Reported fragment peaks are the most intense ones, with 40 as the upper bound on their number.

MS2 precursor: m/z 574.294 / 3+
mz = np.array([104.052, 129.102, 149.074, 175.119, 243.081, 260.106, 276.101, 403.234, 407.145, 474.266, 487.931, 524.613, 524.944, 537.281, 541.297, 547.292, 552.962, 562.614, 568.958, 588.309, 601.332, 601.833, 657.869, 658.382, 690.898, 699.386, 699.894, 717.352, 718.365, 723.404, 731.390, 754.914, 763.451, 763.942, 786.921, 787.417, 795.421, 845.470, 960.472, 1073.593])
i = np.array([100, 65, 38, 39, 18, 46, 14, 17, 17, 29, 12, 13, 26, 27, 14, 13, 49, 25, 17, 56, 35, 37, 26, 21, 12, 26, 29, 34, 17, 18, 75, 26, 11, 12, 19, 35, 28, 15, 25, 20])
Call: MQM[Oxidation]LKLDKENALDR, probability 50%; else MQM[Oxidation]LKLDKENAIDR, probability 50%
Leucine and isoleucine cannot be told apart here.
Fragment assignments (top candidate):
m/z 104.052: immonium M
m/z 175.119: y1
m/z 243.081: b2-NH3
m/z 260.106: b2
m/z 276.101: internal QM[Oxidation]
m/z 403.234: y3
m/z 407.145: b3
m/z 474.266: y4
m/z 487.931: y12³⁺
m/z 537.281: y9²⁺
m/z 552.962: parent-CH4SO³⁺
m/z 588.309: y5
m/z 601.332: y10²⁺
m/z 601.833: y10²⁺+i
m/z 657.869: y11²⁺
m/z 699.386: y12-CH4SO²⁺
m/z 699.894: y12-CH4SO²⁺+i
m/z 717.352: y6
m/z 731.390: y12²⁺
m/z 795.421: y13²⁺
m/z 960.472: y8

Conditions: The sample comes from Homo sapiens. The sample was digested using trypsin. Fragmented using HCD.